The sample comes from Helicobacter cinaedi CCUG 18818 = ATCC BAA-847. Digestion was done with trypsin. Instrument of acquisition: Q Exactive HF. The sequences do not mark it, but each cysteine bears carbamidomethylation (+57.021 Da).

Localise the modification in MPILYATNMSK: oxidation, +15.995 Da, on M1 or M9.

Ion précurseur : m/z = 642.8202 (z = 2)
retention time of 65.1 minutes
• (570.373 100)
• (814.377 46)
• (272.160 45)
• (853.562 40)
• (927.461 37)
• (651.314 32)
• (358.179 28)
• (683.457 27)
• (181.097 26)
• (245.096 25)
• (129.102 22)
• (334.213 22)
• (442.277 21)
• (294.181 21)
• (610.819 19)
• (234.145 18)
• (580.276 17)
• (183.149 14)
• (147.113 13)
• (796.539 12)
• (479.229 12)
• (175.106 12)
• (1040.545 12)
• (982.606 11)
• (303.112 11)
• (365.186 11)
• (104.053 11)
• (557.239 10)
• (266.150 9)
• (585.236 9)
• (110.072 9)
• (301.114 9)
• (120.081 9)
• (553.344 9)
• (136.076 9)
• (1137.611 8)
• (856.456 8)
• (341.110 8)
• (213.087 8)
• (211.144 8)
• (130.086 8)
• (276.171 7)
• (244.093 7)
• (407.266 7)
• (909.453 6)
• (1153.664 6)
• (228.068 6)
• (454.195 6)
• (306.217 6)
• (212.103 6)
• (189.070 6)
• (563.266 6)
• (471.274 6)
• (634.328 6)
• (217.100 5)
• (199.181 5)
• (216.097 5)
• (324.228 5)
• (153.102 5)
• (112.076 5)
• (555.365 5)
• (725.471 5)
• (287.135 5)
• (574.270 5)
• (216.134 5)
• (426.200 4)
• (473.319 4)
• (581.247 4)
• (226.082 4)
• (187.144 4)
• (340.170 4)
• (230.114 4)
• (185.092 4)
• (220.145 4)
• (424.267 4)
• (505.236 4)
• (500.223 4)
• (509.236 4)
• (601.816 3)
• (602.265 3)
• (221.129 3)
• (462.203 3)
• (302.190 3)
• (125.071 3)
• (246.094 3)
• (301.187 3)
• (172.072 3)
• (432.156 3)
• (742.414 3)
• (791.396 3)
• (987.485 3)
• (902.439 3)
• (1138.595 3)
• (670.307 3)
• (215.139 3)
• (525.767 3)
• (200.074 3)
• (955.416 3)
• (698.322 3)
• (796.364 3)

M[Oxidation]PILYATNMSK, modified at M1. M1 fits y6 at 651.314, y7 at 814.377 and y8 at 927.461; the alternative, M9, fails to.

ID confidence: 0.99
Annotation:
| m/z | ion |
|---|---|
| 147.113 | y1 +K |
| 234.145 | y2 +S |
| 365.186 | y3 +M |
| 479.229 | y4 +N |
| 580.276 | y5 +T |
| 651.314 | y6 +A |
| 814.377 | y7 +Y |
| 927.461 | y8 +L |
| 1040.545 | y9 +I |
| 245.096 | b2 +M[Oxidation]P |
| 358.179 | b3 +I |
| 634.328 | b5 +LY |
| 129.102 | y1-H2O |
| 130.086 | y1-NH3 |
| 216.134 | y2-H2O |
| 462.203 | y4-NH3 |
| 796.364 | y7-H2O |
| 909.453 | y8-H2O |
| 181.097 | b2-CH4SO |
| 294.181 | b3-CH4SO |
| 340.170 | b3-H2O |
| 407.266 | b4-CH4SO |
| 742.414 | b7-CH4SO |
| 856.456 | b8-CH4SO |
| 902.439 | b8-H2O |
| 217.100 | a2 |
| 610.819 | precursor-CH4SO²⁺ |
| 287.135 | int. ATN |
| 324.228 | int. PIL |
| 104.053 | imm. M |
| 136.076 | imm. Y |
Apparently also in the isolation window: MGNEGLIPGLRK/2 at m/z 642.86, with b2 189.070, b3 303.112, b4 432.156, y4 473.319, y5 570.373, b6 602.265, y6 683.457, y7 796.539, y8 853.562, y9 982.606, y11 1153.664